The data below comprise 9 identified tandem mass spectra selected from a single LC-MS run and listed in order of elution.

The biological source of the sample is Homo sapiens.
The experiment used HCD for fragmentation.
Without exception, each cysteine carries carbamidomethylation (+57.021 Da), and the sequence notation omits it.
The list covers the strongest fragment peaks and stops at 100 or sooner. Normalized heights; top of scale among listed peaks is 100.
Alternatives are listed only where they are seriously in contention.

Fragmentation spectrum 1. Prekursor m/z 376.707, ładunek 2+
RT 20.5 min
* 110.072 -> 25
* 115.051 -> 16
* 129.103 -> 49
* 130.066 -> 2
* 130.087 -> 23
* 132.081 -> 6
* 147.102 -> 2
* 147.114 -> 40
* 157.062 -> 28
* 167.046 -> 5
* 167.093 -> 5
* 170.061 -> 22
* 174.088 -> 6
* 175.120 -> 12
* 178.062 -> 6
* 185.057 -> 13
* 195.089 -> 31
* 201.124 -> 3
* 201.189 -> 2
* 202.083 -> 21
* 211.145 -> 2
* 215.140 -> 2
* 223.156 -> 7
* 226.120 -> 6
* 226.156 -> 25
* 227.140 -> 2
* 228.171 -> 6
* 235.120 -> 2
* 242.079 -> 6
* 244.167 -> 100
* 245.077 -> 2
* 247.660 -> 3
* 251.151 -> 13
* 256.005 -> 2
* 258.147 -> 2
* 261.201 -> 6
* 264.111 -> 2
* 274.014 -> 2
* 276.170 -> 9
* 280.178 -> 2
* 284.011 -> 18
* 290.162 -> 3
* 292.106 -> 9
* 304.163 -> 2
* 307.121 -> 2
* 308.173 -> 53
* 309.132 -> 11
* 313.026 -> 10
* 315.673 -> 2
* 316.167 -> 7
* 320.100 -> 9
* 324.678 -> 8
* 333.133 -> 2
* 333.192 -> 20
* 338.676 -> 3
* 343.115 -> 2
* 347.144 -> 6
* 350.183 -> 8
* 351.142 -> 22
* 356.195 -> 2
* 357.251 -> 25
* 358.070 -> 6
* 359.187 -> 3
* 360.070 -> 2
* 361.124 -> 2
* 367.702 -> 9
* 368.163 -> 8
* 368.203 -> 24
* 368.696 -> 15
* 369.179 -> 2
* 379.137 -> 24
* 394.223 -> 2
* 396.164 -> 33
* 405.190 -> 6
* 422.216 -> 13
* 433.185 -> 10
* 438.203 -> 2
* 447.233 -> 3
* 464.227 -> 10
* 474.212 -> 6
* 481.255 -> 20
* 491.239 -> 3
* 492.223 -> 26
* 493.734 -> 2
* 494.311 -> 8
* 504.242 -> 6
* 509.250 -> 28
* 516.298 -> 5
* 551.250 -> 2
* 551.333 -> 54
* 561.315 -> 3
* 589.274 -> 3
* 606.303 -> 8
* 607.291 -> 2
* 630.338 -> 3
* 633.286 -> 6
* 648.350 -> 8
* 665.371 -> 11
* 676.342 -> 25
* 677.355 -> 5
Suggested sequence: SNGHLPK
Confidence: near certain
Other contenders: none in contention
Mods: none
From protein: Leucine-rich repeats and immunoglobulin-like domains protein 1 (LRIG1, Q96JA1)
Order not fixed by the main ion series: none
Peak annotations: {"y_2": 244.167, "y_5": 551.333, "internal GHL": 308.173, "y_1-18": 129.103, "y_1": 147.114, "b_4": 396.164, "internal GH": 195.089, "b_5": 509.250, "b_5-17": 492.223, "imm. H": 110.072, "y_2-18": 226.156, "y_3": 357.251, "b_4-17": 379.137, "y_1-17": 130.087, "b_2": 202.083, "a_5": 481.255, "y_6^2+": 333.192, "internal HL": 251.151, "b_2-17": 185.057, "internal NGHL": 422.216, "y_6": 665.371, "internal NGH": 309.132, "y_5^2+": 276.170, "precursor-18^2+": 367.702, "y_6-17": 648.350, "y_4": 494.311, "y_6-17^2+": 324.678, "b_6": 606.303, "internal HL-28": 223.156, "b_3-17": 242.079, "a_2": 174.088, "internal GH-28": 167.093, "y_4^2+": 247.660, "b_6-17": 589.274, "b_5-18": 491.239, "internal LP": 211.145, "y_2-17": 227.140}

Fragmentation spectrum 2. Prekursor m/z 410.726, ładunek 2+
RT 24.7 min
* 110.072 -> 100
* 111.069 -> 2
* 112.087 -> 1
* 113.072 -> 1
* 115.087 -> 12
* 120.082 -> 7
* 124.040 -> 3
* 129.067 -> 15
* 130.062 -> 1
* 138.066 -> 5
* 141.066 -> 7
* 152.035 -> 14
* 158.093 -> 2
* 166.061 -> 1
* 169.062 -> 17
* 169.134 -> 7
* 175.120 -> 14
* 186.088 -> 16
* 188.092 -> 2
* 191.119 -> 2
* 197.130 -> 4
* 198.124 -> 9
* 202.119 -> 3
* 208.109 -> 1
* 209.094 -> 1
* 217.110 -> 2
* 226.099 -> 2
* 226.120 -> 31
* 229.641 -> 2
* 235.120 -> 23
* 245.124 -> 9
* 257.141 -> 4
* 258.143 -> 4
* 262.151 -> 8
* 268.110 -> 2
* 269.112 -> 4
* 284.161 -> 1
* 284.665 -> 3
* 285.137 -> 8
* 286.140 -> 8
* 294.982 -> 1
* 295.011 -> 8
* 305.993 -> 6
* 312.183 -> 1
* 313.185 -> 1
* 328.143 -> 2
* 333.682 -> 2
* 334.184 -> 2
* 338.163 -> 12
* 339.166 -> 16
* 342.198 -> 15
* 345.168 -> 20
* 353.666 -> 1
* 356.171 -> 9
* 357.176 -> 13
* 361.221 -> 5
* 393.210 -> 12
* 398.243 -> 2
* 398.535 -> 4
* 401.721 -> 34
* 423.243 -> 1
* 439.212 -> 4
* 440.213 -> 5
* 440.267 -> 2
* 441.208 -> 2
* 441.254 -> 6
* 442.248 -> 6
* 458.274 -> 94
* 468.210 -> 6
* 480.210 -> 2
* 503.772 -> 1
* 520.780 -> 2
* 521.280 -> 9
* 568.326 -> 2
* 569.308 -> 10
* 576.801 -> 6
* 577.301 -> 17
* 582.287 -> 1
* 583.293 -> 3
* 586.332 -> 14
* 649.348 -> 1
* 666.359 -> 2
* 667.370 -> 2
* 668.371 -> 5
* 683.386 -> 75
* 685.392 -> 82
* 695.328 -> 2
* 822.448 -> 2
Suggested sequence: HPQPVSR
Confidence: near certain
Other contenders: none in contention
Mods: none
From protein: Leucine-rich repeats and immunoglobulin-like domains protein 1 (LRIG1, Q96JA1)
Order not fixed by the main ion series: none
Peak annotations: {"imm. H": 110.072, "y_4": 458.274, "y_6": 683.386, "precursor-18^2+": 401.721, "internal PQ": 226.120, "b_2": 235.120, "b_3-18": 345.168, "y_6^2+": 342.198, "y_1": 175.120, "y_5": 586.332, "y_5-17": 569.308, "y_2-17": 245.124, "internal PQ-28": 198.124, "y_2": 262.151, "internal PV-28": 169.134, "y_3": 361.221, "internal PV": 197.130, "y_5-18^2+": 284.665, "y_1-17": 158.093, "y_5-18": 568.326, "y_4^2+": 229.641, "b_2-18": 217.110, "y_6-17": 666.359, "y_6-17^2+": 333.682, "y_4-18": 440.267, "imm. R-17": 112.087, "internal PVS": 284.161}

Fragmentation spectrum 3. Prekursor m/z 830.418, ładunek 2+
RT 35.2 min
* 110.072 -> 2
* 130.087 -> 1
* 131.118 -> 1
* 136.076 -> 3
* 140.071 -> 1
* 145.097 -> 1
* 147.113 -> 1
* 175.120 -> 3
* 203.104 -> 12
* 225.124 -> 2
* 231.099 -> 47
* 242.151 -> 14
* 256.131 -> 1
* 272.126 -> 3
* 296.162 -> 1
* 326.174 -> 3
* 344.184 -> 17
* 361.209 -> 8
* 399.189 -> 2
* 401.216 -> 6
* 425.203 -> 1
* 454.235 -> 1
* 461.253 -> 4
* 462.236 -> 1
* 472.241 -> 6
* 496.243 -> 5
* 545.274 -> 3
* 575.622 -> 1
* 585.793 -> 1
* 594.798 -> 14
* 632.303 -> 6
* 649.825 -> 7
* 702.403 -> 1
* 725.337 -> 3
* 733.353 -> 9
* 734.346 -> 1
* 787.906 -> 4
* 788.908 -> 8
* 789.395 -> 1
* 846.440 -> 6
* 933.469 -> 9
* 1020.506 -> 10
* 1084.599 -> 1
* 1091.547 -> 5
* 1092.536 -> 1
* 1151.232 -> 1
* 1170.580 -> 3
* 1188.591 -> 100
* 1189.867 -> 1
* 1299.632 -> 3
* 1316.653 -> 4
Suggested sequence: TELQPASSLTSGSPER
Confidence: near certain
Other contenders: none in contention
Mods: none
From protein: Leucine-rich repeats and immunoglobulin-like domains protein 1 (LRIG1, Q96JA1)
Order not fixed by the main ion series: T1-E2, G12-S13, P14-E15
Peak annotations: {"y_12": 1188.591, "b_2": 231.099, "b_3": 344.184, "internal LQ": 242.151, "y_12^2+": 594.798, "a_2": 203.104, "y_10": 1020.506, "y_9": 933.469, "y_7": 733.353, "y_13-18^2+": 649.825, "b_4": 472.241, "y_8": 846.440, "y_3": 401.216, "y_6": 632.303, "y_11": 1091.547, "y_13": 1316.653, "y_5": 545.274, "y_1": 175.120, "y_13-17": 1299.632, "y_12-18": 1170.580, "b_3-18": 326.174, "y_12-18^2+": 585.793, "b_4-18": 454.235, "internal PAS": 256.131}

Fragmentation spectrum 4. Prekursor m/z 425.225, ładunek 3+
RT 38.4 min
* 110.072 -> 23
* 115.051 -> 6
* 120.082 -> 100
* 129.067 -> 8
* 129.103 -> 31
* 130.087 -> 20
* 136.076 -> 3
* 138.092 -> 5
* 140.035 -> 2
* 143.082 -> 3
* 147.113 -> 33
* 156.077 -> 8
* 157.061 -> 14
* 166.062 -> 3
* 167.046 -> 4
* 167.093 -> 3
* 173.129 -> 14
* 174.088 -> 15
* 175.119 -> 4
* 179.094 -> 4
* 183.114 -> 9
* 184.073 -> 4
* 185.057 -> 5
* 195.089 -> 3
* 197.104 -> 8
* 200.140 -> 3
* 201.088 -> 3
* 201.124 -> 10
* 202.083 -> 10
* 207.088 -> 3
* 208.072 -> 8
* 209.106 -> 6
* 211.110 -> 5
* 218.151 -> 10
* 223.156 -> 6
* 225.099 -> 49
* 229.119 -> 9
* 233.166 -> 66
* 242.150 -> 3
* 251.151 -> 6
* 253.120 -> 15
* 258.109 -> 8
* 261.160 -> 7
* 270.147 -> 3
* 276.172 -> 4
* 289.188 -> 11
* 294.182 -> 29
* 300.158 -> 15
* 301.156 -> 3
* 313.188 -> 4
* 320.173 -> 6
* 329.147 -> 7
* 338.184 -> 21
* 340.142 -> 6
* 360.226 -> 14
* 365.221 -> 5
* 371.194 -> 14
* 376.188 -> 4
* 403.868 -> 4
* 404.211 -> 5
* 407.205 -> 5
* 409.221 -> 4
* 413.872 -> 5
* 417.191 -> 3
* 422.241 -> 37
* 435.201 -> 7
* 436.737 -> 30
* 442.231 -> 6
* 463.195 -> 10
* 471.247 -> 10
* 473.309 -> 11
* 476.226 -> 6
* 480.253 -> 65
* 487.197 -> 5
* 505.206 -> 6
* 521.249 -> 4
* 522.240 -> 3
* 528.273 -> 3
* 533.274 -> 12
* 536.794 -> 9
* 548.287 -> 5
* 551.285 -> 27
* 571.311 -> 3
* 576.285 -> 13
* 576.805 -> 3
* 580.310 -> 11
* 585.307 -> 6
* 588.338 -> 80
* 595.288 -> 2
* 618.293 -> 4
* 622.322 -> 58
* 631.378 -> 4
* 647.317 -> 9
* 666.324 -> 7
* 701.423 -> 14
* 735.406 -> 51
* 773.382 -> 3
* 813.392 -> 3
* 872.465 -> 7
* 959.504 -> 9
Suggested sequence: NSISHIAEGAFK
Confidence: near certain
Other contenders: none in contention
Mods: none
From protein: Leucine-rich repeats and immunoglobulin-like domains protein 1 (LRIG1, Q96JA1)
Order not fixed by the main ion series: none
Peak annotations: {"imm. F": 120.082, "y_9^2+": 480.253, "y_6": 622.322, "y_7": 735.406, "internal SH": 225.099, "y_4": 422.241, "y_1": 147.113, "y_1-18": 129.103, "y_8^2+": 436.737, "y_2": 294.182, "y_5": 551.285, "imm. H": 110.072, "internal ISH": 338.184, "y_1-17": 130.087, "a_2": 174.088, "internal SI-28": 173.129, "internal IAEG": 371.194, "y_5-18": 533.274, "y_11^2+": 580.310, "b_2": 202.083, "y_9-18^2+": 471.247, "internal SI": 201.124, "y_10^2+": 536.794, "y_9": 959.504, "y_3^2+": 183.114, "internal GA": 129.067, "internal AEG": 258.109, "internal SH-28": 197.104, "internal AEGA": 329.147, "y_8": 872.465, "internal HI-28": 223.156, "internal ISH-18": 320.173, "internal HI": 251.151, "b_2-17": 185.057, "y_3": 365.221, "b_2-18": 184.073, "y_2-18": 276.172, "internal SHIA": 409.221, "b_5-18": 521.249, "internal SH-18": 207.088, "internal AE": 201.088, "y_11-18^2+": 571.311}

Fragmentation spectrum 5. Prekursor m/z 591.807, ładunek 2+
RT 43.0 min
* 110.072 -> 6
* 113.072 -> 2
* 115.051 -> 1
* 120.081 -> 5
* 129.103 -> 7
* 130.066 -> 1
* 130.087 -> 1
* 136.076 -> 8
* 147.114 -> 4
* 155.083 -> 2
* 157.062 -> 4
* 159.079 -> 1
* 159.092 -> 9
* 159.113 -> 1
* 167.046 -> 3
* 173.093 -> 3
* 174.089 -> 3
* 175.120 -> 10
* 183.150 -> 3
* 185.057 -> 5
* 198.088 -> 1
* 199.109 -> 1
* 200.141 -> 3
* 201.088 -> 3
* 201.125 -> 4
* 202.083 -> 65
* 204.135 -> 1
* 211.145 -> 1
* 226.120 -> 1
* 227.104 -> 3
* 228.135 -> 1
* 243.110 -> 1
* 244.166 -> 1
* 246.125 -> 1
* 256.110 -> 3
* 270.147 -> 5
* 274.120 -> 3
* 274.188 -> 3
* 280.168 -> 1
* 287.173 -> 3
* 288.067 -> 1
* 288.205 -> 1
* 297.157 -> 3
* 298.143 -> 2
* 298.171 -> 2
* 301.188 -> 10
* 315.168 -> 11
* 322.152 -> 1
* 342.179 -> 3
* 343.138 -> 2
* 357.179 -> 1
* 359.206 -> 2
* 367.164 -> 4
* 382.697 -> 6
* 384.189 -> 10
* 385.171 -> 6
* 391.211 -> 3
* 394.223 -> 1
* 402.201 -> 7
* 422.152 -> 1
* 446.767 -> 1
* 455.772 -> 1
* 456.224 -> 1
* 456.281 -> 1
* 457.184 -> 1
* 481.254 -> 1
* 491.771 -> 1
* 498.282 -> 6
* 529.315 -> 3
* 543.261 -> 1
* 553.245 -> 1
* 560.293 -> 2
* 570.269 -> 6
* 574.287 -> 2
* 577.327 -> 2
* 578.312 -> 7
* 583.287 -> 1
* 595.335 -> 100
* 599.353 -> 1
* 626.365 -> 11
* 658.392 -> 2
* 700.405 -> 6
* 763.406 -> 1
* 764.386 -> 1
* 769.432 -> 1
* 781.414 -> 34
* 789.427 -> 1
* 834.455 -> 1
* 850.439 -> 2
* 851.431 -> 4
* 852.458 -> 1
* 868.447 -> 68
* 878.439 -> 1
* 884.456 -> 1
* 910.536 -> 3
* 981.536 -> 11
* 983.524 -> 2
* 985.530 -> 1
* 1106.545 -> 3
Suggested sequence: SNISWPSHVR
Confidence: near certain
Other contenders: none in contention
Mods: none
From protein: Leucine-rich repeats and immunoglobulin-like domains protein 3 (LRIG3, Q6UXM1)
Order not fixed by the main ion series: S1-N2, S7-H8
Peak annotations: {"y_5": 595.335, "y_7": 868.447, "b_2": 202.083, "y_6": 781.414, "y_8": 981.536, "b_3": 315.168, "b_4-18": 384.189, "y_1": 175.120, "imm. W": 159.092, "b_4": 402.201, "y_5-17": 578.312, "b_4-17": 385.171, "y_6-17^2+": 382.697, "y_4": 498.282, "b_5-18": 570.269, "imm. H": 110.072, "b_2-17": 185.057, "internal IS": 201.125, "a_3": 287.173, "internal SW": 274.120, "internal NI-28": 200.141, "y_6^2+": 391.211, "a_2": 174.089, "y_2": 274.188, "b_3-18": 297.157, "internal SW-18": 256.110, "y_7-18": 850.439, "y_5^2+": 298.171, "y_5-18": 577.327, "b_3-17": 298.143, "internal SW-28": 246.125, "y_4-17": 481.254, "y_6-17": 764.386, "y_6-18": 763.406, "internal PSH": 322.152, "internal NI": 228.135, "y_3-17": 394.223}

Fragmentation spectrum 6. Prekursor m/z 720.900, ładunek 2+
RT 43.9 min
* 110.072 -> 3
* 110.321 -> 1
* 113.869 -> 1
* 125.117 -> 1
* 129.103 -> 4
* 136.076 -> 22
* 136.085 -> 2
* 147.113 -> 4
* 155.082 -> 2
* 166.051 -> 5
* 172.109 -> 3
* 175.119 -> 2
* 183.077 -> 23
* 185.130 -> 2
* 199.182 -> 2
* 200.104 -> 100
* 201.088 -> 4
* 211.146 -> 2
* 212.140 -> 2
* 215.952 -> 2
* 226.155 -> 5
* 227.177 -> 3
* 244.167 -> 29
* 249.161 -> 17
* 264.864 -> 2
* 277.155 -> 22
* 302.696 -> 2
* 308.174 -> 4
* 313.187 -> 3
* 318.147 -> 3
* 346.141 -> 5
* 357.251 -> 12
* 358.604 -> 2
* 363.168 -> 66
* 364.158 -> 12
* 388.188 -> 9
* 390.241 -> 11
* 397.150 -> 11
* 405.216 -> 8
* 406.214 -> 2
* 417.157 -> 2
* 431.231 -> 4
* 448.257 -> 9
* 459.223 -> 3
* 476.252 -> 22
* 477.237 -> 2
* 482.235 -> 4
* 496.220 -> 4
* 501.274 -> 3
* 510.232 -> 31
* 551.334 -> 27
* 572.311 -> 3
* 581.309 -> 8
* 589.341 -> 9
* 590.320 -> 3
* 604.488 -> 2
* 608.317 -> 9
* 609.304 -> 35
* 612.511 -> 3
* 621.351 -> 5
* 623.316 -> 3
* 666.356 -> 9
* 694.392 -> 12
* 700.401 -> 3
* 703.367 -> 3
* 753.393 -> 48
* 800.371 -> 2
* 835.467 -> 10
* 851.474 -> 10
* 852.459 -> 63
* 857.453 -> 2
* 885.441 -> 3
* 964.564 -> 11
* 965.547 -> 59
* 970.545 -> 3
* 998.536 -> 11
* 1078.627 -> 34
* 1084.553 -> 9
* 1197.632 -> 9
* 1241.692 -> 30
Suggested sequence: AQYLLVSN(+0.98)GHLPK
Confidence: near certain
Other contenders: none in contention
Mods: deamidation on N8
From protein: Leucine-rich repeats and immunoglobulin-like domains protein 1 (LRIG1, Q96JA1)
Order not fixed by the main ion series: A1-Q2, G9-H10
Peak annotations: {"b_2": 200.104, "b_3": 363.168, "y_8": 852.459, "y_9": 965.547, "y_7": 753.393, "y_10": 1078.627, "y_11": 1241.692, "y_2": 244.167, "y_5": 551.334, "b_2-17": 183.077, "imm. Y": 136.076, "b_4": 476.252, "internal YL": 277.155, "internal YL-28": 249.161, "y_3": 357.251, "internal SN(+0.98)GH": 397.150, "internal YLL": 390.241, "a_4": 448.257, "b_11": 1197.632, "b_10": 1084.553, "y_6": 666.356, "b_5": 589.341, "internal QYL": 405.216, "y_11^2+": 621.351, "y_2-18": 226.155, "b_3-17": 346.141, "y_1": 147.113, "y_1-18": 129.103, "internal GHL": 308.174, "b_4-17": 459.223, "b_11-18^2+": 590.320, "imm. H": 110.072, "internal LL": 227.177, "b_5-17": 572.311, "a_2": 172.109, "internal LL-28": 199.182, "internal LP": 211.146}

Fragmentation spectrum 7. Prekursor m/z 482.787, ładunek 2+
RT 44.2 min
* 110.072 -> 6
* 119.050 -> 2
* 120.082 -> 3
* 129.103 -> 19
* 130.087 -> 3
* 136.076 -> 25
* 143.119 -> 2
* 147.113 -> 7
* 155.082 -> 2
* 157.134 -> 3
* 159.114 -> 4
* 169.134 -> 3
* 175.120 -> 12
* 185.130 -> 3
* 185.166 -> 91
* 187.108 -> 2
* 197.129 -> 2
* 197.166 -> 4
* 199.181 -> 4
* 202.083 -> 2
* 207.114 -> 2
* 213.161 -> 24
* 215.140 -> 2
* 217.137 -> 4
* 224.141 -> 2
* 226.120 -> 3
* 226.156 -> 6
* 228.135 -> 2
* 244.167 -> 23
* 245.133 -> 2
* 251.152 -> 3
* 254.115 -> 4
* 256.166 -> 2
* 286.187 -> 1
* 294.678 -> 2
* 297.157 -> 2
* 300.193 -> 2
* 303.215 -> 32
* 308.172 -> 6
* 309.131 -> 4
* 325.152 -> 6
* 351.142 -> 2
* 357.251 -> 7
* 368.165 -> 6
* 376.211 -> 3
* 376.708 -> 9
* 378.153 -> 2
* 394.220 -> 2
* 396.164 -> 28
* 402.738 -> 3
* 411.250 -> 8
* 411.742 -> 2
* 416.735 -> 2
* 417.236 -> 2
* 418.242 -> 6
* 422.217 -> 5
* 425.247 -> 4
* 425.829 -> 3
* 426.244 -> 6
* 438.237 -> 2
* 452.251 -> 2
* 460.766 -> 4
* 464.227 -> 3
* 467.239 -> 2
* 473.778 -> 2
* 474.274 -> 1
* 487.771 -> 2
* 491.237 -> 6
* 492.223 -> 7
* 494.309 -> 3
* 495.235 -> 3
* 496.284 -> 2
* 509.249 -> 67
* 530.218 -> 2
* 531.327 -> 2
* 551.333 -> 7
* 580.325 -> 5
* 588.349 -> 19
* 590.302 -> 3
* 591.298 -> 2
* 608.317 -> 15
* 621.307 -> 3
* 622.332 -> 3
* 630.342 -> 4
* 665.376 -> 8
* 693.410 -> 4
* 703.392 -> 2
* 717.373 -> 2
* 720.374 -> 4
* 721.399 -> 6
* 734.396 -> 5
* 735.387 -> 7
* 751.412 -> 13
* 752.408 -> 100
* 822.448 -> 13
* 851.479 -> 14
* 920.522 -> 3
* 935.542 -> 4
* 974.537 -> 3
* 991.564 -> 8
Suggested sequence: LVSNGHLPK
Confidence: near certain
Other contenders: none in contention
Mods: none
From protein: Leucine-rich repeats and immunoglobulin-like domains protein 1 (LRIG1, Q96JA1)
Order not fixed by the main ion series: none
Peak annotations: {"y_7": 752.408, "a_2": 185.166, "internal SNGH": 396.164, "b_2": 213.161, "y_2": 244.167, "y_1-18": 129.103, "b_6": 608.317, "y_8": 851.479, "y_7^2+": 376.708, "y_6": 665.376, "y_3": 357.251, "y_7-17": 735.387, "y_1": 147.113, "y_5": 551.333, "imm. H": 110.072, "internal GHL": 308.172, "y_8^2+": 426.244, "b_7": 721.399, "y_2-18": 226.156, "a_6": 580.325, "y_7-18": 734.396, "internal NGHL": 422.217, "internal VS-28": 159.114, "internal NGH": 309.131, "a_7": 693.410, "internal HL": 251.152, "b_6-18": 590.302, "y_1-17": 130.087, "y_4": 494.309, "internal VS": 187.108, "internal SN": 202.083, "y_8-18^2+": 417.236, "b_3": 300.193, "precursor-18^2+": 473.778, "b_7-18": 703.392, "precursor-17^2+": 474.274}

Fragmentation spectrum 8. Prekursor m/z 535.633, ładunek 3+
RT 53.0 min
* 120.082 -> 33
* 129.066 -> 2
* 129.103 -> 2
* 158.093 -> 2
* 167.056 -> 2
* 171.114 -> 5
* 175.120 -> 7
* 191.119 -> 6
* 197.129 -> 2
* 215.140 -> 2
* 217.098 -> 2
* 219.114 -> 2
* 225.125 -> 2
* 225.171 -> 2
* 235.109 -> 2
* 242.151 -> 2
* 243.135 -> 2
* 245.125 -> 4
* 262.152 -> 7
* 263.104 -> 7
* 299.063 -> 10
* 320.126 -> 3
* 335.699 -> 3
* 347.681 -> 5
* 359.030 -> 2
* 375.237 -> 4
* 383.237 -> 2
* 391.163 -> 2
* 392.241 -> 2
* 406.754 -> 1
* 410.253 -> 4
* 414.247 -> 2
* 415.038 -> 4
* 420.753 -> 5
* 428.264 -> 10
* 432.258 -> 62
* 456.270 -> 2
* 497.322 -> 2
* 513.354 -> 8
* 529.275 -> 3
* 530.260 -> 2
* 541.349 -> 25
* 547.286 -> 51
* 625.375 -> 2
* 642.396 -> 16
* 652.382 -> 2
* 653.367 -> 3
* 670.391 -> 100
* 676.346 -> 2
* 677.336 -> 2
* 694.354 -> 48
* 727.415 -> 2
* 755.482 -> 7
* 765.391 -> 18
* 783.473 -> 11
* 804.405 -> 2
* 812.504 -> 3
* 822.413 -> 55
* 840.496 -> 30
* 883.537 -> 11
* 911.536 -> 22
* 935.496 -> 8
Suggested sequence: RIGTLELGAFDGLSR
Confidence: near certain
Other contenders: none in contention
Mods: none
From protein: Leucine-rich repeats and immunoglobulin-like domains protein 1 (LRIG1, Q96JA1)
Order not fixed by the main ion series: R1-T4
Peak annotations: {"b_6": 670.391, "y_4": 432.258, "y_8": 822.413, "y_5": 547.286, "y_6": 694.354, "imm. F": 120.082, "b_8": 840.496, "b_5": 541.349, "b_9": 911.536, "y_7": 765.391, "a_6": 642.396, "a_9": 883.537, "b_7": 783.473, "b_4": 428.264, "y_9": 935.496, "a_5": 513.354, "a_7": 755.482, "y_1": 175.120, "y_2": 262.152, "internal FD": 263.104, "internal AF-28": 191.119, "b_8^2+": 420.753, "internal IG": 171.114, "y_6^2+": 347.681, "y_3": 375.237, "y_2-17": 245.125, "b_4-18": 410.253, "b_6^2+": 335.699, "a_8": 812.504, "internal FDG": 320.126, "y_5-18": 529.275, "b_6-17": 653.367, "internal LE": 243.135, "internal FD-28": 235.109, "b_7^2+": 392.241, "internal TL": 215.140, "y_5-17": 530.260, "internal LGA": 242.151, "internal GA": 129.066, "y_8-18": 804.405, "internal TL-18": 197.129, "y_6-18": 676.346, "internal GAFD": 391.163, "y_1-17": 158.093, "b_7-18^2+": 383.237, "b_9^2+": 456.270, "internal AF": 219.114, "y_4-18": 414.247, "b_6-18": 652.382, "internal LE-18": 225.125}

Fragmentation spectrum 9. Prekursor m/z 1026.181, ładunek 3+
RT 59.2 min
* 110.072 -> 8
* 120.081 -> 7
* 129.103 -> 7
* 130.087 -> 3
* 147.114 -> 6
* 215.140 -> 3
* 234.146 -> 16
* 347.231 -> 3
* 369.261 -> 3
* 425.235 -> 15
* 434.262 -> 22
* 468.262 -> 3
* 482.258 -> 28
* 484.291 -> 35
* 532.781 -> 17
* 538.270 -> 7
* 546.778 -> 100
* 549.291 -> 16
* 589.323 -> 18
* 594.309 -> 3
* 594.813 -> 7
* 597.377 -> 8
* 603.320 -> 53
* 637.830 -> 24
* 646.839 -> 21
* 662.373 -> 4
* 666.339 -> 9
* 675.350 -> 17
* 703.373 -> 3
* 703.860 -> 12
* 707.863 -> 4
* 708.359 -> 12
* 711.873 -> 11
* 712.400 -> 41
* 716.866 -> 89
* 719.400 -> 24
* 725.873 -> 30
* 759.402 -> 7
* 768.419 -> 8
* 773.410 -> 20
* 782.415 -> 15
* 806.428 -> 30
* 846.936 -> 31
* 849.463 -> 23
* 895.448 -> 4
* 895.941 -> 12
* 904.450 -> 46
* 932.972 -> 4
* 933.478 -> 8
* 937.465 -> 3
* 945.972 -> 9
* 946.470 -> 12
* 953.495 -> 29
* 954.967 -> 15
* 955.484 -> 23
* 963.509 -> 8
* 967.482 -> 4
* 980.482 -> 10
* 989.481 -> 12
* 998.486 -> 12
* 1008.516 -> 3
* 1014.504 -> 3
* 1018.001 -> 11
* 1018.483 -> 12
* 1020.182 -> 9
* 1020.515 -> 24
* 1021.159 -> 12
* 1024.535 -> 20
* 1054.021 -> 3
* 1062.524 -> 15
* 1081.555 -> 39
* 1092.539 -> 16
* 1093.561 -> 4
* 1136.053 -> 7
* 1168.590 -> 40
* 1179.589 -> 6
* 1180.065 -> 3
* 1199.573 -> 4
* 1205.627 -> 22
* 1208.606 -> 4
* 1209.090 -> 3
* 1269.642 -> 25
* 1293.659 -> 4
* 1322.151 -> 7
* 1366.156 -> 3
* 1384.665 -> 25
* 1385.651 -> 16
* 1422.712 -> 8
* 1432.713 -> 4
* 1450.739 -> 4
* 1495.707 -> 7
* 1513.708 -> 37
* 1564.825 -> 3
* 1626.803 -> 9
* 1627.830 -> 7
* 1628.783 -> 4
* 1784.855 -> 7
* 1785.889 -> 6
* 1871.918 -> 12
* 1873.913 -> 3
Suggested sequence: RVLDLDHNEISGTIEDTSGAFSGLDSLSK
Confidence: near certain
Other contenders: none in contention
Mods: none
From protein: Leucine-rich repeats and immunoglobulin-like domains protein 1 (LRIG1, Q96JA1)
Order not fixed by the main ion series: R1-L3
Peak annotations: {"b_9^2+": 546.778, "b_13-18^2+": 716.866, "b_10^2+": 603.320, "b_16^2+": 904.450, "b_6": 712.400, "y_12": 1168.590, "y_11": 1081.555, "y_15": 1513.708, "b_4": 484.291, "b_15^2+": 846.936, "b_13^2+": 725.873, "y_8": 806.428, "y_9": 953.495, "b_8^2+": 482.258, "y_13": 1269.642, "y_14": 1384.665, "precursor-17^3+": 1020.515, "y_7": 719.400, "b_11-18^2+": 637.830, "b_7": 849.463, "y_4": 434.262, "b_10": 1205.627, "b_11^2+": 646.839, "b_14-18^2+": 773.410, "y_10": 1024.535, "b_12^2+": 675.350, "y_2": 234.146, "b_9": 1092.539, "y_5": 549.291, "b_20^2+": 1062.524, "b_17^2+": 954.967, "b_7^2+": 425.235, "b_14^2+": 782.415, "y_19": 1871.918, "b_18^2+": 998.486, "b_8-17": 946.470, "b_19-17^2+": 1018.483, "b_16-17^2+": 895.941, "b_18-18^2+": 989.481, "b_19-18^2+": 1018.001, "y_16": 1626.803, "precursor-18^3+": 1020.182, "b_17-18^2+": 945.972, "b_12-18^2+": 666.339, "b_8": 963.509, "b_5": 597.377, "imm. H": 110.072, "y_18": 1784.855, "y_15-18": 1495.707, "b_10-17^2+": 594.813, "y_1-18": 129.103, "b_21^2+": 1136.053, "imm. F": 120.081, "b_9-17^2+": 538.270, "b_25^2+": 1322.151, "y_1": 147.114, "y_6": 662.373, "b_13-18": 1432.713, "b_16-18^2+": 895.448, "b_23-17^2+": 1199.573, "b_13": 1450.739, "b_10-18^2+": 594.309, "y_3": 347.231, "b_3": 369.261, "b_20-17^2+": 1054.021, "internal TI": 215.140, "y_1-17": 130.087}